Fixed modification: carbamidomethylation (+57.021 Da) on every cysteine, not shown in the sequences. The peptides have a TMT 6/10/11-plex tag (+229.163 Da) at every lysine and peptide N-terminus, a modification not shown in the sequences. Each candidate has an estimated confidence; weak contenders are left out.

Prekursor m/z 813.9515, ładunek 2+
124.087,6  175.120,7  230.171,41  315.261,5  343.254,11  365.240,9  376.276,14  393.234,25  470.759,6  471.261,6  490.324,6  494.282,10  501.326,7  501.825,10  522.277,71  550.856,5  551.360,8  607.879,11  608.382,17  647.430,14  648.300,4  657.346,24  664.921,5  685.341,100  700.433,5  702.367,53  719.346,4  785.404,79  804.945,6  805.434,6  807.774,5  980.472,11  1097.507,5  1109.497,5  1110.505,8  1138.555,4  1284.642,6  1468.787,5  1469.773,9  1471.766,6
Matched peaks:
230.171 intact tag
647.430 y4
376.276 y1
343.254 b1
980.472 b7
1284.642 y10
805.434 precursor-NH3++
490.324 b2
804.945 precursor-H2O++
315.261 a1
Potential peptides:
#1 LFSCGADGTLK - fairly confident
Modified residues: only the fixed ones
Theoretical neutral mass: 1625.8853 Da
Matched intensity: 19%
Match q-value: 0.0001
From protein: Dmx-like 2 (Dmxl2, F1M3W5)
Observed mass: 1625.888 Da
Order not fixed by the main ion series: S3-D7, G8-L10

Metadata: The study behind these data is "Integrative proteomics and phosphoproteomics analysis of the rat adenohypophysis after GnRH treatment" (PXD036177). The sample was obtained from Rattus norvegicus. Sample details: material: adenohypophysis; multiplexed conditions: negative control and GnRH (gonadorelin) treated. Protein cleavage by trypsin. The spectra come from Q Exactive HF, and fragmentation was by HCD.